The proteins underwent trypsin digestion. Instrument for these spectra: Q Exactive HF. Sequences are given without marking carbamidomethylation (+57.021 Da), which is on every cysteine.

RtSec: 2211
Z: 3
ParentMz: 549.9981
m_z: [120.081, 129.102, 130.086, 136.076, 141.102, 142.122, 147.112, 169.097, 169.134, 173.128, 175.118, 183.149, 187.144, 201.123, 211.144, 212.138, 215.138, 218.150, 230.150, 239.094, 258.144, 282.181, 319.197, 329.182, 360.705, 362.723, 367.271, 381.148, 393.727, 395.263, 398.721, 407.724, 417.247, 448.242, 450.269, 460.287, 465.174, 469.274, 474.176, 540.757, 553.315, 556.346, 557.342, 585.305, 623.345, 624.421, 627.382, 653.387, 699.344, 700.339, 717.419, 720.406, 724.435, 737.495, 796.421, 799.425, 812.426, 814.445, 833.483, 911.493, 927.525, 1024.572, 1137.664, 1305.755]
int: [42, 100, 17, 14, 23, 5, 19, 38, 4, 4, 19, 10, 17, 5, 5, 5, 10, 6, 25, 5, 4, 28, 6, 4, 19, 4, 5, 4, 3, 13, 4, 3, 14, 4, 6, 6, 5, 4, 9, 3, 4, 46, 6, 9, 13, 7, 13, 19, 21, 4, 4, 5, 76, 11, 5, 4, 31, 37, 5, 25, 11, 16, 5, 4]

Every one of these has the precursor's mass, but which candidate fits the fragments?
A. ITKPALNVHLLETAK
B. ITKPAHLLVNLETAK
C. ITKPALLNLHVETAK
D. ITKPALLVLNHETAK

Selected: D, ITKPALLVLNHETAK. Matches (b and y ions) = 10 for A, 9 for B, 12 for C and 15 for D.

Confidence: 99%
Ions assigned: y1 147.112; y2 218.150; y3 319.197; y4 448.242; y5 585.305; y6 699.344; y7 812.426; y8 911.493; y9 1024.572; y10 1137.664; y12 1305.755; y12²⁺ 653.387; y13²⁺ 717.419; b2 215.138; b7 737.495; y1-H2O 129.102; y1-NH3 130.086; y2-NH3 201.123; a2 187.144; PAL internal 282.181; PALL internal 395.263